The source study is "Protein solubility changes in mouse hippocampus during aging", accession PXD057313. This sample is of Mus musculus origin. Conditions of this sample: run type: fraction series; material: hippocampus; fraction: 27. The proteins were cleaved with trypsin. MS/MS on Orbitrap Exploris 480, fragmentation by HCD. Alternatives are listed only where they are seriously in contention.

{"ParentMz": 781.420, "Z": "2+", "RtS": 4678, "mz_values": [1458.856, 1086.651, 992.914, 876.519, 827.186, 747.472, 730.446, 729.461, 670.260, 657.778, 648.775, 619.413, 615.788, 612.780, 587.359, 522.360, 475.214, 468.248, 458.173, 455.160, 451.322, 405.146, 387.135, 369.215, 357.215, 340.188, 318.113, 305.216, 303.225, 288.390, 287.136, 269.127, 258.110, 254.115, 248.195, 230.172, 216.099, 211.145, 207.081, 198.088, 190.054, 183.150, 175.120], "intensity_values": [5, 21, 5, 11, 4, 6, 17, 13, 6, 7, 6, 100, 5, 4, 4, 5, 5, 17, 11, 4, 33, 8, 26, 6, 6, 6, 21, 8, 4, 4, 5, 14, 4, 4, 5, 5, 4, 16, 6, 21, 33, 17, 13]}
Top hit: [+42.0106]-M[+15.9949]QSAPLEQPAK[+304.2071]
Certainty: almost certain
Mods: acetylation on the N-terminus, oxidation on M1 and a TMTpro tag on K11
Elemental formula: C61[13C]7H113N15[15N]2O22S
Calculated monoisotopic mass: 1560.8142 Da
Share of listed intensity explained: 81%
Protein match: Deoxynucleoside triphosphate triphosphohydrolase SAMHD1 (Samhd1, Q60710)
Precursor neutral mass: 1560.825 Da
Order not fixed by the main ion series: P5-L6
Assigned peaks: 451.32 -> y1 | 522.36 -> y2 | 619.41 -> y3 | 747.47 -> y4 | 876.52 -> y5 | 1086.65 -> y7 | 190.05 -> b1 | 318.11 -> b2 | 405.15 -> b3 | 729.46 -> y4-18 | 730.45 -> y4-17 | 254.12 -> b2-64 | 387.14 -> b3-18 | 458.17 -> b4-18 | 183.15 -> int. PL-28 | 198.09 -> int. QS-18 | 211.15 -> int. PL | 216.10 -> int. QS | 258.11 -> int. EQ | 269.13 -> int. QSA-18 | 287.14 -> int. QSA | 340.19 -> int. PLE | 369.22 -> int. SAPL | 468.25 -> int. PLEQ | 305.22 -> intact tag